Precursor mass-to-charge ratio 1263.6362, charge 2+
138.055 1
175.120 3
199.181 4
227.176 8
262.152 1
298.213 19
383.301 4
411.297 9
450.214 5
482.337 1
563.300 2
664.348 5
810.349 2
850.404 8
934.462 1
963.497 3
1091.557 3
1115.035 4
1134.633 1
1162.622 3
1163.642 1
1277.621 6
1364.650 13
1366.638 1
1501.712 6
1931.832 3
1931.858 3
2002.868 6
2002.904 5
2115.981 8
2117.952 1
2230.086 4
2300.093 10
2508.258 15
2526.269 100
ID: LIALLAN[Ammonia-loss]GEFHSGEQLGETLGMSR, likely
Precursor neutral mass: 2525.258 Da
Explained peaks: 175.120 = y1, 199.181 = a2, 227.176 = b2, 262.152 = y2, 298.213 = b3, 383.301 = a4, 411.297 = b4, 450.214 = y4, 563.300 = y5, 664.348 = y6, 850.404 = y8, 963.497 = y9, 1091.557 = y10, 1115.035 = y21²⁺, 1134.633 = a11, 1162.622 = b11, 1277.621 = y12, 1364.650 = y13, 1501.712 = y14, 1931.858 = y18, 2002.904 = y19, 2115.981 = y20, 2300.093 = y22, 2526.269 = parent

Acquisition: The sample is from Trypanosoma brucei. Recorded for this sample: material: cells; time: bloodstream form. Protease: trypsin. Spectra from Q Exactive. The peak lists were processed by MaxQuant, which moves fragments of known charge to their 1+ m/z.